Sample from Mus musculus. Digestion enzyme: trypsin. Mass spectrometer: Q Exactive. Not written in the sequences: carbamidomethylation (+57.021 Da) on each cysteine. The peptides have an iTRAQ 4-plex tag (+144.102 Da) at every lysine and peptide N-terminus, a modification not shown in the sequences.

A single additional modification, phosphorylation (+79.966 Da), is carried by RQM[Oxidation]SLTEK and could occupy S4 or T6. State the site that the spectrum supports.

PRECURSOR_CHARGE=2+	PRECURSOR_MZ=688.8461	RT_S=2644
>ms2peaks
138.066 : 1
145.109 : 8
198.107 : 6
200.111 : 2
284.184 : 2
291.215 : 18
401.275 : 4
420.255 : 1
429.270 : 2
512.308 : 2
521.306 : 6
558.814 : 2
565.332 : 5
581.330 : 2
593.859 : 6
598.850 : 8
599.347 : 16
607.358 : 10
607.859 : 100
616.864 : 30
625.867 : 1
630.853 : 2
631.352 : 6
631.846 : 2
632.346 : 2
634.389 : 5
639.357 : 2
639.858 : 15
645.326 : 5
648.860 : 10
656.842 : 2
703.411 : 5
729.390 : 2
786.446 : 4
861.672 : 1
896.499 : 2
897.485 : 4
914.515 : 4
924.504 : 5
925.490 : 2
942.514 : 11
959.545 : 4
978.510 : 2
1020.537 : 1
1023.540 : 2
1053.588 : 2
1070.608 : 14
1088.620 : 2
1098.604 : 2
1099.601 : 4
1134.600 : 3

Modified at S4: RQM[Oxidation]S[Phospho]LTEK. For y3 at 521.306 and y4 at 634.389, S4 gives a match and placement on T6 gives none.

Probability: 0.99
Explained peaks:
m/z 145.109: whole tag
m/z 291.215: y1
m/z 401.275: a2
m/z 420.255: y2
m/z 429.270: b2
m/z 512.308: b3-CH4SO
m/z 521.306: y3
m/z 634.389: y4
m/z 639.858: precursor-H3PO4^2+
m/z 645.326: b4-H3PO4
m/z 703.411: y5-H3PO4
m/z 978.510: y7-H3PO4